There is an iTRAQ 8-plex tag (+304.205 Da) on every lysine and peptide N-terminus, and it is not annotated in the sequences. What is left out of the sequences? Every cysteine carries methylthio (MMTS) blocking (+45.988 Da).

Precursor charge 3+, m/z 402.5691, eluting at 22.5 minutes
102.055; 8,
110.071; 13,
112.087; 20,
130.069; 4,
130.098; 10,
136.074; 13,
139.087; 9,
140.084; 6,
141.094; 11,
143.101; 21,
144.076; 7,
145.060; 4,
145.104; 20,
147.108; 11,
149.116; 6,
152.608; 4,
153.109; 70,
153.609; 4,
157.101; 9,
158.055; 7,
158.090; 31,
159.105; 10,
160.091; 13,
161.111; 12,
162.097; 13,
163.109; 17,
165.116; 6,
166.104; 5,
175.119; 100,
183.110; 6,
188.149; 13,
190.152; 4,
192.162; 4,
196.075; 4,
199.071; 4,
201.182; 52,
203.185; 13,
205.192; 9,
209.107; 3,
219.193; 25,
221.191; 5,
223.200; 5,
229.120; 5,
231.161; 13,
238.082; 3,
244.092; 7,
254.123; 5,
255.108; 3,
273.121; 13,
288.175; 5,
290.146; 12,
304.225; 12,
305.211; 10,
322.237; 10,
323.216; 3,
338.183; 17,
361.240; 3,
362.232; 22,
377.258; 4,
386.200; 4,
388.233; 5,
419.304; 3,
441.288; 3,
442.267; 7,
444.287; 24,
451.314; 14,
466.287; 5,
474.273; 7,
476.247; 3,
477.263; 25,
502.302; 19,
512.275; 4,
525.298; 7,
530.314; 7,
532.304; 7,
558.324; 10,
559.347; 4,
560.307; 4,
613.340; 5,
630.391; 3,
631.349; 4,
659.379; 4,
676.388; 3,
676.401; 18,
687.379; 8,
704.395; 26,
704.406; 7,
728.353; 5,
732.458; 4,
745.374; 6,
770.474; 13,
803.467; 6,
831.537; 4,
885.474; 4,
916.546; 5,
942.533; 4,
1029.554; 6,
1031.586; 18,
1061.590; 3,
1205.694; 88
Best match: RNEVLDR - 0.99
Modified residues: only the fixed ones
Monoisotopic mass: 1204.6831 Da
Precursor mass error: +2.0 ppm
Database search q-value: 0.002
Species: Homo sapiens
Order not shown by the fragments: none
Peak assignments: {"E immonium": 102.055, "R-NH3 immonium": 112.087, "y_1-NH3": 158.090, "y_1": 175.119, "b_1(2+)": 231.161, "y_2-NH3": 273.121, "y_2": 290.146, "whole tag": 305.211, "y_3-NH3": 386.200, "y_4": 502.302, "b_2-NH3": 558.324, "y_5-H2O": 613.340, "y_5": 631.349, "a_3": 676.401, "b_3-NH3": 687.379, "b_3": 704.395, "y_6-NH3": 728.353, "y_6": 745.374, "b_4": 803.467, "b_5": 916.546, "b_6": 1031.586, "parent": 1205.694}

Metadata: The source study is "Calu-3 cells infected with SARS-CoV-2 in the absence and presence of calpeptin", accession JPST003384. The sample was obtained from Homo sapiens. Sample conditions: strain: Calu-3; material: cells. Enzyme used for proteolysis: trypsin. Instrument: TripleTOF 5600.